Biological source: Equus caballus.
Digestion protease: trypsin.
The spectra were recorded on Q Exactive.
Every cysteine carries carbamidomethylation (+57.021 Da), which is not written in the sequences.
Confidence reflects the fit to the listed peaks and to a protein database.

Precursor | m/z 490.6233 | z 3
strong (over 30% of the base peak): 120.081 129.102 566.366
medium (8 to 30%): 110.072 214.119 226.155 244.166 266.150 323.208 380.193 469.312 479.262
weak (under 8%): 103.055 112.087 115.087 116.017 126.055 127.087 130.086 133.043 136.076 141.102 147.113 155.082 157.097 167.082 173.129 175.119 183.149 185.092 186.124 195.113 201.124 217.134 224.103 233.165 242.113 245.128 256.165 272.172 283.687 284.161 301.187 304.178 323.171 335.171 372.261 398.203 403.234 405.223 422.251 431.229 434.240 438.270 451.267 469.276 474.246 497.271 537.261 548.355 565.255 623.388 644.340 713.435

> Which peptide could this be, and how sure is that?
GVGPSVFIFPPKPK
Confidence: 99%

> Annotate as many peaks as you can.
120.081,imm(F)
127.087,internal GP-CO
129.102,a2
130.086,y1-NH3
147.113,y1
155.082,internal GP
157.097,b2
167.082,internal PS-H2O
185.092,internal PS
186.124,a3
195.113,internal PP
214.119,b3
217.134,internal FP-CO
224.103,internal GPS-H2O
226.155,y2-H2O
242.113,internal GPS
244.166,y2
245.128,internal FP
266.150,internal PSV-H2O
283.687,y5^2
284.161,internal PSV
323.208,internal PPK
372.261,y3
380.193,b5-H2O
398.203,b5
431.229,internal PSVF
469.276,a6
469.312,y4
479.262,b6-H2O
497.271,b6
566.366,y5
644.340,b7
713.435,y6

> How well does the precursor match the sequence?
That is an error of +2.6 ppm, since the calculated m/z is 490.6220.